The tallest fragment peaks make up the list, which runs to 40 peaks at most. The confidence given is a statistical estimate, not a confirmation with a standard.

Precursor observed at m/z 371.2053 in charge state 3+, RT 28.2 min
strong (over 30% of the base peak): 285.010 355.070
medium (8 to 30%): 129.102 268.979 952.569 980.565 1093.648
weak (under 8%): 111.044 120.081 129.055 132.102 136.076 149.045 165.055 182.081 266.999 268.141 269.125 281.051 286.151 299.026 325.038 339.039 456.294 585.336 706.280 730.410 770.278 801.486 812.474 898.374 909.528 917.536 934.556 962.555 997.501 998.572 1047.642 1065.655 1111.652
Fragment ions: y1+ at 182.08, b2++ at 129.10, b7+ at 730.41, immonium Y at 136.08
First choice: KKIESSGVTY (confidence 90%)
Modified residues: none | Molecular formula: C49H82N12O17 | Monoisotopic mass: 1110.5921 Da | Share of listed intensity explained: 7% | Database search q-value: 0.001 | Organism: Homo sapiens

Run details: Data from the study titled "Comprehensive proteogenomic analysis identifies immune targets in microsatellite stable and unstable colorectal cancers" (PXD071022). Species of origin: Homo sapiens. Sample conditions: material: primary tumor tissue (colon); clinical group: colorectal adenocarcinoma; extract: HLA class I peptides (W6/32 immunoprecipitation). A protease was not used on the sample before the peptides were measured. These spectra were measured on Orbitrap Ascend.